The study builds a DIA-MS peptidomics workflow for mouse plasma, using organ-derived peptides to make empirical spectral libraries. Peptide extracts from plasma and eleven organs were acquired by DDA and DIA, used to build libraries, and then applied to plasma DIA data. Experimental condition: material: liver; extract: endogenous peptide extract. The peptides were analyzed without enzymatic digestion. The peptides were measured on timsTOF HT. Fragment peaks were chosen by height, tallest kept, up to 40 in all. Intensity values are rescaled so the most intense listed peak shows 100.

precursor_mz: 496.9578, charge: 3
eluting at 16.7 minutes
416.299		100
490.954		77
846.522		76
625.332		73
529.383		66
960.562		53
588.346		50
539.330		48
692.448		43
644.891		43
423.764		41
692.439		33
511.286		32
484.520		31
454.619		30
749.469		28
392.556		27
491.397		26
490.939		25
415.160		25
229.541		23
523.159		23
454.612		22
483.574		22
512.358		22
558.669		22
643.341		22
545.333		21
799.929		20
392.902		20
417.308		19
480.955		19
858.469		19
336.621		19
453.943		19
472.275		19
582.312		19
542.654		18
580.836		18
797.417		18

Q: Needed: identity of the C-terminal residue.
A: Arginine, i.e. R.

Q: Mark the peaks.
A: 416.30 (y3); 423.76 (y7++); 453.94 (y12+++); 472.28 (y8-NH3++); 490.95 (p-H2O+++); 511.29 (b5-H2O); 512.36 (y4-NH3); 529.38 (y4); 588.35 (y10++); 625.33 (b6-H2O); 643.34 (b6); 644.89 (y11++); 692.45 (y5); 749.47 (y6); 797.42 (b8); 846.52 (y7); 960.56 (y8)

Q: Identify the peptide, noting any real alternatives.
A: EALSKNPGYIKLR (very strong)